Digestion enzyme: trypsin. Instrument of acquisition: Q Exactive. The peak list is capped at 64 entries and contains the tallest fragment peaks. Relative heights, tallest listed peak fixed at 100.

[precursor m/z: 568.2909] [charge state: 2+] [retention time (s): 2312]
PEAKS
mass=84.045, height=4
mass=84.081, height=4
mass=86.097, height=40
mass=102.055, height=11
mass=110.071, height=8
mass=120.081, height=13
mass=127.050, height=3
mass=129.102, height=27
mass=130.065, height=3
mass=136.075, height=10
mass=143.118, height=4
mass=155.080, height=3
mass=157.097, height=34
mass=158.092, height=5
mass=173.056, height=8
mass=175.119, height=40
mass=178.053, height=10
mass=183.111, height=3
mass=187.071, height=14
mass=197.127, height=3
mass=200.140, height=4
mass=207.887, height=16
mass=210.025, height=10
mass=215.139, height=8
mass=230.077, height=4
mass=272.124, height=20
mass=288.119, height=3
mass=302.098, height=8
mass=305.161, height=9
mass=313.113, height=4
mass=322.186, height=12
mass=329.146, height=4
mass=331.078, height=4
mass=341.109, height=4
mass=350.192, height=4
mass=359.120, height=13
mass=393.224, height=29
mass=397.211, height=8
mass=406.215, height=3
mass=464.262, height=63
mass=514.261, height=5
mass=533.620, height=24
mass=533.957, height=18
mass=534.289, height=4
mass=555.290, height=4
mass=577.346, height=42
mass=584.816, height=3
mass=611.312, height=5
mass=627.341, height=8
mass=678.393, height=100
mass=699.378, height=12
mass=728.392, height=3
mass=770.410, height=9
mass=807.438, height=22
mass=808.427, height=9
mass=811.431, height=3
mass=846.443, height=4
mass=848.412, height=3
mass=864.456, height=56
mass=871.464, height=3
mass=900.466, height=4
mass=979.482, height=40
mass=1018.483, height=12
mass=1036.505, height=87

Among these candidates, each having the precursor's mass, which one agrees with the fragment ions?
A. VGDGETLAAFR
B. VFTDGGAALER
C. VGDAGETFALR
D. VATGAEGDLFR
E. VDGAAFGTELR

Option: A; peptide: VGDGETLAAFR. Ion matches (b and y): 13 for A, 2 for B, 7 for C, 3 for D and 5 for E.

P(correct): 0.99
Labelled peaks: 84.05 immonium E-H2O, 86.10 immonium L/I, 102.06 immonium E, 120.08 immonium F, 129.10 a2, 157.10 b2, 158.09 y1-NH3, 173.06 int GD, 175.12 y1, 187.07 int GE, 197.13 int TL-H2O, 215.14 int TL, 230.08 int GDG, 272.12 b3, 288.12 int GET, 302.10 int DGE, 305.16 y2-NH3, 322.19 y2, 329.15 b4, 359.12 int GDGE, 393.22 y3, 464.26 y4, 577.35 y5, 678.39 y6, 807.44 y7, 846.44 y8-H2O, 864.46 y8, 979.48 y9, 1036.51 y10